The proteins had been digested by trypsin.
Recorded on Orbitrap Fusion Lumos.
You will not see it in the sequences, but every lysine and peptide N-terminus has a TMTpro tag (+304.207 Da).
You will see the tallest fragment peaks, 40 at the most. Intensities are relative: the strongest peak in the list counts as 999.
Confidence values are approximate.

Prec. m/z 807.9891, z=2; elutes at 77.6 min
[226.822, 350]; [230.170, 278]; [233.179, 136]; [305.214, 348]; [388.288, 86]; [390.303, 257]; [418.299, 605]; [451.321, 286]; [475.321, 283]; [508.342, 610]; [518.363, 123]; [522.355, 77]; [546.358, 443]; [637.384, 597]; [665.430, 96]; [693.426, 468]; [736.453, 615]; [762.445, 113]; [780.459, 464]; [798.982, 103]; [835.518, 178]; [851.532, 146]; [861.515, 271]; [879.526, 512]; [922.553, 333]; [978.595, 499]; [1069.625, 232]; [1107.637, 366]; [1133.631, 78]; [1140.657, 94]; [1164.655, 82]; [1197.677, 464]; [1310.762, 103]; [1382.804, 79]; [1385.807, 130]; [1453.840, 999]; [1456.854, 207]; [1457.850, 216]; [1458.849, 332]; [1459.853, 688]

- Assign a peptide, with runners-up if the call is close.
  * LGAFSVVEGK 0.99

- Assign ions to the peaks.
  305.214 → intact tag
390.303 → a1
418.299 → b1
451.321 → y1
475.321 → b2
508.342 → y2
518.363 → a3
546.358 → b3
637.384 → y3
665.430 → a4
693.426 → b4
736.453 → y4
762.445 → b5-H2O
780.459 → b5
798.982 → precursor-H2O++
835.518 → y5
851.532 → a6
861.515 → b6-H2O
879.526 → b6
922.553 → y6
978.595 → b7
1069.625 → y7
1107.637 → b8
1140.657 → y8
1164.655 → b9
1197.677 → y9

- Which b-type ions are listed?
  b1, b2, b3, b4, b5, b6, b7, b8 and b9.

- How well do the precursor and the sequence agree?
  Against the calculated m/z of 807.9892, the error is -0.1 ppm.

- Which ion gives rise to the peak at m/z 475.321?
  m/z 475.321 is due to b2, that is, the first 2 residues (LG), charge 1+.

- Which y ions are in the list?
  y1, y2, y3, y4, y5, y6, y7, y8 and y9.